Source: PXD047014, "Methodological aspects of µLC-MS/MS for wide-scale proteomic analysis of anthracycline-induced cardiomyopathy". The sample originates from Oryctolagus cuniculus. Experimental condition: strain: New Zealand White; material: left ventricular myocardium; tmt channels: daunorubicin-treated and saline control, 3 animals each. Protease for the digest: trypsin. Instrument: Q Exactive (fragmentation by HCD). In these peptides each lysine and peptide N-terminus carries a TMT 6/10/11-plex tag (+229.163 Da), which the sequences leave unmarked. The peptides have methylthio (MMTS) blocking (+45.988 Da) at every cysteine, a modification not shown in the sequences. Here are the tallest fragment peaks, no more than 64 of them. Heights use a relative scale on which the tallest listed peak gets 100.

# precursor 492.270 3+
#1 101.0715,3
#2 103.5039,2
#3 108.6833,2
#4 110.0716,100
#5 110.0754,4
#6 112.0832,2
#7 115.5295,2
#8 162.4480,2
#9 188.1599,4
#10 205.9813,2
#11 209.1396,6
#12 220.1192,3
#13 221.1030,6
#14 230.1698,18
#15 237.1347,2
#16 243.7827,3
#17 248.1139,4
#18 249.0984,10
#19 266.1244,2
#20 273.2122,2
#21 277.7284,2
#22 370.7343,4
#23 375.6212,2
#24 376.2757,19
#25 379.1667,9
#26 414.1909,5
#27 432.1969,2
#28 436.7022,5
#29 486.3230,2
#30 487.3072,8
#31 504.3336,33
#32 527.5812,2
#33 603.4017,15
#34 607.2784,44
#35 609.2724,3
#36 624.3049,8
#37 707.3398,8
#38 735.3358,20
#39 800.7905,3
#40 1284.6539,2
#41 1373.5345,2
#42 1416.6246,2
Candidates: {"CLDQHVQK": "secure"}
Modified residues: only the fixed ones
Calculated monoisotopic mass: 1473.7838 Da
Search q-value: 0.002
From protein: Propionate--CoA ligase (ACSS1, G1T4S6)
Protein's organism: Oryctolagus cuniculus
What each peak is: y1 (376.2757); y2 (504.3336); y3 (603.4017); y4^2+ (370.7343); b1 (379.1667); b3 (607.2784); b4 (735.3358); b5^2+ (436.7022); y2-18 (486.3230); y2-17 (487.3072); a4 (707.3398); int HV-28 (209.1396); int HV (237.1347); int QH (266.1244); immonium Q (101.0715); immonium H (110.0716); intact tag (230.1698)